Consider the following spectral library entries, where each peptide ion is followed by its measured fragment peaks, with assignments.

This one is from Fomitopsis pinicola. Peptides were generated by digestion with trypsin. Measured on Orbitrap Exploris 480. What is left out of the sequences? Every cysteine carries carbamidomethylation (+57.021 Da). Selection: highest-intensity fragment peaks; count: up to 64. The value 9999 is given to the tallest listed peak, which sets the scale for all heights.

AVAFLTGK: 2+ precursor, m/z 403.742
120.080 = 2983 = immonium F; 128.131 = 651; 129.019 = 749; 129.102 = 2076 = y1-H2O; 130.097 = 657; 143.118 = 6503 = a2; 147.113 = 741 = y1; 157.014 = 726;
171.113 = 2490 = b2; 173.129 = 1031; 175.119 = 1235; 185.081 = 1158; 204.134 = 1042 = y2; 219.112 = 1141 = AF internal; 226.544 = 9999; 226.574 = 1378;
305.182 = 2278 = y3; 367.835 = 709; 385.851 = 887; 418.266 = 1312 = y4; 439.843 = 1044; 546.538 = 652; 636.368 = 2824 = y6; 740.044 = 653
Estimated confidence: 99%